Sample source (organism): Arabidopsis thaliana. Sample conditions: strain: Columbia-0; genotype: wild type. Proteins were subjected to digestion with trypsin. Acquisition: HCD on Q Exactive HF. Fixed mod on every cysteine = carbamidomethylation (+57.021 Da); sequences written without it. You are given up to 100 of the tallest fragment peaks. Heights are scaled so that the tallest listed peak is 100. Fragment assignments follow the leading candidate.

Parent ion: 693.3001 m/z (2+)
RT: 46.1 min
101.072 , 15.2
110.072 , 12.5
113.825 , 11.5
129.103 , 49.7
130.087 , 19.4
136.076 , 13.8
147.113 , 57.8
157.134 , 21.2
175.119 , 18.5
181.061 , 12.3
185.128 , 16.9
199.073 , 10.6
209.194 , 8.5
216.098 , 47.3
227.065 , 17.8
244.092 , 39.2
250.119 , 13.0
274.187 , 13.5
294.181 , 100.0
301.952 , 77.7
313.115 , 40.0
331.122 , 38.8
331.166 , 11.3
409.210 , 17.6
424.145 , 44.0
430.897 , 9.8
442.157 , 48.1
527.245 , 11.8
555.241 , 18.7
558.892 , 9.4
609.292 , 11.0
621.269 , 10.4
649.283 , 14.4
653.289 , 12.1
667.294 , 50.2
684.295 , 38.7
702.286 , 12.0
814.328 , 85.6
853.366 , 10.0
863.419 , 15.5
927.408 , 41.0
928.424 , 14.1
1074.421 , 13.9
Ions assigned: y1 +K 147.11, y2 +F 294.18, y3 +D 409.21, y5 +EE 667.29, y6 +M(ox) 814.33, y7 +I 927.41, b2 +QD 244.09, b3 +S 331.12, y1-H2O 129.10, y1-NH3 130.09, y5-H2O 649.28, y7-CH4SO 863.42, b2-NH3 227.07, b3-H2O 313.12, b4-NH3 442.16, b5-NH3 555.24, a1 101.07, a2 216.10, prec-H2O++ 684.30
Interpretation: QDSQIM(ox)EEDFK [0.99]
Mods: oxidation on M6 | Chemical formula: C57H88N14O24S | Precursor error: +2.9 ppm | Bond coverage: 8 of 10 | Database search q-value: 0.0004 | Neutral mass: 1384.586 Da